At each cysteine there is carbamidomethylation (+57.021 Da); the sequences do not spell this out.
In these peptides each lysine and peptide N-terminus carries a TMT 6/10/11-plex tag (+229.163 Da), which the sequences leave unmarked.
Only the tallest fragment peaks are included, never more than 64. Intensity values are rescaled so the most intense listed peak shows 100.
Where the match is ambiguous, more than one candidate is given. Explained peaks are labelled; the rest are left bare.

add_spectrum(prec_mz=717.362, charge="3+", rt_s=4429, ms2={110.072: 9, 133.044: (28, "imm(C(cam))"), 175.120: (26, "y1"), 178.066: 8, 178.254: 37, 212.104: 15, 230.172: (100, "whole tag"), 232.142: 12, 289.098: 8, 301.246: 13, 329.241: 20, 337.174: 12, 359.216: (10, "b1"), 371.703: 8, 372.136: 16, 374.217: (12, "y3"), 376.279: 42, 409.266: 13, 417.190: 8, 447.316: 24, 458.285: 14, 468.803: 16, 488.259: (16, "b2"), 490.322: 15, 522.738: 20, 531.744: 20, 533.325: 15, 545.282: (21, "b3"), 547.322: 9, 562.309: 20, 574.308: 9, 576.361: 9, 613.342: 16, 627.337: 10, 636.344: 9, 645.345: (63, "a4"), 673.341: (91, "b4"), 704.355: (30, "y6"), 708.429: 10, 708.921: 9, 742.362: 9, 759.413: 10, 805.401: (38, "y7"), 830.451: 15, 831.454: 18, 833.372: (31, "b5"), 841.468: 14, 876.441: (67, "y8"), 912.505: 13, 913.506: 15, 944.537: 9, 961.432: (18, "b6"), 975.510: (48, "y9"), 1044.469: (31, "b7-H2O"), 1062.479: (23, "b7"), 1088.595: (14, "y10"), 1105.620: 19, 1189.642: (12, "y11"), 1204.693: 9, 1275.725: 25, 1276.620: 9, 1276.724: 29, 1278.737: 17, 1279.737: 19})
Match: EEGQCQTLVATGCLAQR
Confidence: very high, 99%
Intensity explained: 50%
Backbone bonds with an ion: 13 of 16
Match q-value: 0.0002
Stretches of unproven order: G12-L14, A15-Q16

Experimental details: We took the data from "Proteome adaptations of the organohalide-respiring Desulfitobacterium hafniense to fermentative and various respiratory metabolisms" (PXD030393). This sample is of Desulfitobacterium hafniense DCB-2 origin. The peptides come from proteins digested with trypsin. Which instrument and fragmentation? Orbitrap Fusion Lumos and HCD.